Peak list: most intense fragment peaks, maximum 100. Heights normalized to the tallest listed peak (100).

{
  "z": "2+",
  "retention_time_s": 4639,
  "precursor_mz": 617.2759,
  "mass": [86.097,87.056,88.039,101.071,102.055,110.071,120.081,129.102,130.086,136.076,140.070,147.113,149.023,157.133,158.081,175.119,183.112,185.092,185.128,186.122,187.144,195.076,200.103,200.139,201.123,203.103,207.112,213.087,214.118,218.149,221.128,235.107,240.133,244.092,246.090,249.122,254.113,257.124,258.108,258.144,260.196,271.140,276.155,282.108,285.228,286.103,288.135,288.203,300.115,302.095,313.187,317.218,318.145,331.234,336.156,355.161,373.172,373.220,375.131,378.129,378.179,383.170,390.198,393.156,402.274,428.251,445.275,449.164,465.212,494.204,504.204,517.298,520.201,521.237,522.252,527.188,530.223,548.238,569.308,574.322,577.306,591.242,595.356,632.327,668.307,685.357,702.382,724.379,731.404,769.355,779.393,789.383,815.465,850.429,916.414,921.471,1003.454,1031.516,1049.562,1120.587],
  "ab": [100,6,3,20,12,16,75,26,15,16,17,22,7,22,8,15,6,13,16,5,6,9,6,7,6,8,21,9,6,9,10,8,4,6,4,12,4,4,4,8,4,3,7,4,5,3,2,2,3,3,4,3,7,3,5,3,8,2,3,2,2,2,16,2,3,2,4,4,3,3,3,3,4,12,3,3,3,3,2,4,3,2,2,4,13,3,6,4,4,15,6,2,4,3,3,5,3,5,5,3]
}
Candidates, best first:
1. ETSFTFMNEK: 99%
Monoisotopic mass: 1232.5383 Da | Precursor error: -0.9 ppm | Bond coverage: 8 of 9 | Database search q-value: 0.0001 | Protein match: Putative profilin splice variant 4 (PFN1, G4VTE3) | Taxon: Schistosoma mansoni | Observed mass: 1232.537 Da | Residues the ladder does not order: E1-T2
Peak identities: imm. N (87.056) | a1 (102.055) | imm. F (120.081) | y1-H2O (129.102) | y1-NH3 (130.086) | y1 (147.113) | a2 (203.103) | b2-H2O (213.087) | y2-H2O (258.144) | y2 (276.155) | internal TSF-H2O (318.145) | internal TSF (336.156) | y3-NH3 (373.172) | internal MNE (375.131) | y3 (390.198) | internal FMN (393.156) | internal TFMN (494.204) | y4 (521.237) | b5-H2O (548.238) | y5 (668.307) | y6 (769.355) | y7 (916.414) | y8 (1003.454)
Apparently also in the isolation window: LAQAAFDDAIAK (2+), giving b2 (185.128) | y2 (218.149) | b3 (313.187) | y3 (331.234) | y5 (517.298) | y6 (632.327) | y7 (779.393) | y8 (850.429) | y9 (921.471)

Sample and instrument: The material is from Schistosoma mansoni. Conditions of this sample: material: male head; time: adult, 45 days after mouse infection; sex: male. Proteins were proteolysed with trypsin.